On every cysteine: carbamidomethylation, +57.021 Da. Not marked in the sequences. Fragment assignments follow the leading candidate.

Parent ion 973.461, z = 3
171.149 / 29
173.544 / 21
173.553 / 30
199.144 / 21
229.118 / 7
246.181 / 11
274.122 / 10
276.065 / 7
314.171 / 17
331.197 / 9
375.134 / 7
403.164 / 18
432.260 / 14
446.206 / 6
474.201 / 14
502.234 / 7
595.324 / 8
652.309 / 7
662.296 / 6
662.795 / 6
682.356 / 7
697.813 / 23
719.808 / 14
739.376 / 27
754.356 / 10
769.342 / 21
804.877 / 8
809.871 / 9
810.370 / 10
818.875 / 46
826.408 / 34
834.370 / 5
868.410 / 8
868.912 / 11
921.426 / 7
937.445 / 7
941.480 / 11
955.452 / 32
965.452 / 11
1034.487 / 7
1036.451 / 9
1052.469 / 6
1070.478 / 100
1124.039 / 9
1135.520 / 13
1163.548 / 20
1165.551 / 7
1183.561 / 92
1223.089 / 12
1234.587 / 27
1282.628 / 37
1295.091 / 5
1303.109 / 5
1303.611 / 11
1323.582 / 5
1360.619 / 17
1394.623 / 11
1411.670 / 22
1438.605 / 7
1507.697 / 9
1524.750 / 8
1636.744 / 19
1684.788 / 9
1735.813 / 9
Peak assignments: 246.181 y2, 432.260 y3, 595.324 y4, 682.356 y5, 739.376 y6, 826.408 y7, 955.452 y8, 1070.478 y9, 1183.561 y10, 1282.628 y11, 1411.670 y12, 1524.750 y13, 1684.788 y14, 1124.039 y19++, 1223.089 y21++, 1303.109 y22++, 1360.619 y23++, 199.144 b2, 314.171 b3, 474.201 b4, 1135.520 b10, 1234.587 b11, 1394.623 b12, 697.813 b12++, 1507.697 b13, 754.356 b13++, 1636.744 b14, 818.875 b14++, 1735.813 b15, 868.410 b15++, 937.445 y8-H2O, 1052.469 y9-H2O, 1165.551 y10-H2O, 809.871 b14-H2O++, 810.370 b14-NH3++, 171.149 a2, 446.206 a4, 229.118 EV internal, 274.122 CL internal, 276.065 DC internal, 375.134 VDC internal, 403.164 CLE internal, 502.234 VCLE internal, 868.912 b15++ iso1, 1303.611 y22++ iso1
Proposed peptide: VVDCPTPHQTVCLEVLDESGSYWVK 99%
Mods: only the fixed ones
Molecular formula: C128H196N32O42S2
From protein: Nitric oxide synthase, inducible (Nos2, P29477)
Protein positions: 785-809

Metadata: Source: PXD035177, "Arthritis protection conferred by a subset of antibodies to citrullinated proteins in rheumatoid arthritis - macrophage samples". The sample material stems from Mus musculus. Sample conditions: material: macrophage protein extract; treatment: LPS stimulation overnight; dose: 500 ng/ml LPS; extract: immunoprecipitation with biotinylated monoclonal antibody. The proteins were cleaved with trypsin. Data were collected with HCD fragmentation on Orbitrap Fusion Lumos.